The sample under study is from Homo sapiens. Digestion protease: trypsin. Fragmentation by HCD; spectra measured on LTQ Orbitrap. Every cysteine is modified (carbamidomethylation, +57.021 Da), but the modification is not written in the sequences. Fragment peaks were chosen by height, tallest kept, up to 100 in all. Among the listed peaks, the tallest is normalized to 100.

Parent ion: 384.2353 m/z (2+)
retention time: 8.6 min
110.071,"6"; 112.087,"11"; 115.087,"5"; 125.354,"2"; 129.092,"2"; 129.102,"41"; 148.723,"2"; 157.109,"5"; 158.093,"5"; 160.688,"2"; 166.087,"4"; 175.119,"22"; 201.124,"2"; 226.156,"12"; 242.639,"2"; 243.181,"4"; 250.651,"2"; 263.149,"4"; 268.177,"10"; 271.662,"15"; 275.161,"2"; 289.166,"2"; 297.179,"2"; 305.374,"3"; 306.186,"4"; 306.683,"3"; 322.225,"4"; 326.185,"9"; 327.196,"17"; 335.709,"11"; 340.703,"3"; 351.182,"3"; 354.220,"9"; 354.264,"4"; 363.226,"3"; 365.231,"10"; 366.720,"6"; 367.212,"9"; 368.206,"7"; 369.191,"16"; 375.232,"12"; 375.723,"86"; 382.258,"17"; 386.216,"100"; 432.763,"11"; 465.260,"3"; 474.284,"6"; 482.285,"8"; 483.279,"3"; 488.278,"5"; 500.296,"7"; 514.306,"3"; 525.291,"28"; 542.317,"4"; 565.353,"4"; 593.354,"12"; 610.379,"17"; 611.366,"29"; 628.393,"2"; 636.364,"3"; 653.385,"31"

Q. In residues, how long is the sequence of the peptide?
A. A total of 7 residues.

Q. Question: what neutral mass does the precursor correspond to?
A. M = (m/z − 1.00728) × 2 = 766.456 Da.

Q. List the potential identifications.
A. PKRPGGR (95%)

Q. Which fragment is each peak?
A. y1 (175.119) | y3 (289.166) | y4 (386.216) | y5 (542.317) | y5++ (271.662) | y6++ (335.709) | b2 (226.156) | b3 (382.258) | b6 (593.354) | b6++ (297.179) | y1-H2O (157.109) | y1-NH3 (158.093) | y4-H2O (368.206) | y4-NH3 (369.191) | y5-NH3 (525.291) | y5-NH3++ (263.149) | y6-NH3 (653.385) | y6-NH3++ (327.196) | b3-NH3 (365.231) | a3 (354.264) | precursor-H2O++ (375.232) | precursor-NH3++ (375.723) | Imm-R-NH3 (112.087)